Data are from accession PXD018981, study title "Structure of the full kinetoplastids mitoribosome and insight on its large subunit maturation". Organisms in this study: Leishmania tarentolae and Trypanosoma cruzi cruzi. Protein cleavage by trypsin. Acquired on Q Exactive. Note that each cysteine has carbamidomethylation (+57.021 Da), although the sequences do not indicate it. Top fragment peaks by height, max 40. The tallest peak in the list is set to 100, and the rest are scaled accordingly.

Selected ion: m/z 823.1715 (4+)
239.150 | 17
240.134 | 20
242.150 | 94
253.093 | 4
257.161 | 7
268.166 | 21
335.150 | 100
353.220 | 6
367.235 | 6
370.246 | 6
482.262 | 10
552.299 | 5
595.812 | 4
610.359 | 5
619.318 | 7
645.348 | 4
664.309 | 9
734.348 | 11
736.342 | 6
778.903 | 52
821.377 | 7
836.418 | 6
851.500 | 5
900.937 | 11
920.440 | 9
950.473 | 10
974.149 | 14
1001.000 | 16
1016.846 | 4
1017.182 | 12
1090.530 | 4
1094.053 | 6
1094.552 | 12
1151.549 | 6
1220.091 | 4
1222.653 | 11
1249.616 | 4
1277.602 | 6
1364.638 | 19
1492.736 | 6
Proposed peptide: LQKPAVVDHDSVTVEDPNRVGLNAATLDCR
ID confidence: 0.99
Mods: only the fixed ones
Chemical formula: C138H229N43O48S
Calculated mass: 3288.6521 Da
Precursor mass error: +1.5 ppm
Matched intensity: 80%
Bond coverage: 15 of 29
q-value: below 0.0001
Source protein: Uncharacterized protein (LtaPh_1507700, A0A640KDV4)
Measured neutral mass: 3288.657 Da
Residues whose order the peaks leave open: L1-Q2, P4-V7, P17-V20, G21-A25, T26-D28, C29-R30
Annotated peaks:
239.150 | 17 none
240.134 | 20 none
242.150 | 94 b(2)
253.093 | 4 int. DH
257.161 | 7 int. QK
268.166 | 21 int. PAV
335.150 | 100 y(2)
353.220 | 6 b(3)-NH3
367.235 | 6 int. PAVV
370.246 | 6 b(3)
482.262 | 10 int. PAVVD
552.299 | 5 b(10)++
595.812 | 4 b(11)++
610.359 | 5 none
619.318 | 7 int. PAVVDH
645.348 | 4 b(12)++
664.309 | 9 y(5)
734.348 | 11 none
736.342 | 6 none
778.903 | 52 y(14)++
821.377 | 7 none
836.418 | 6 y(15)++
851.500 | 5 b(8)
900.937 | 11 y(16)++
920.440 | 9 none
950.473 | 10 y(17)++
974.149 | 14 y(27)+++
1001.000 | 16 y(18)++
1016.846 | 4 y(28)+++
1017.182 | 12 y(28)+++ 13C
1090.530 | 4 y(10)
1094.053 | 6 y(20)++
1094.552 | 12 y(20)++ 13C
1151.549 | 6 y(21)++
1220.091 | 4 y(22)++
1222.653 | 11 none
1249.616 | 4 none
1277.602 | 6 y(23)++
1364.638 | 19 none
1492.736 | 6 none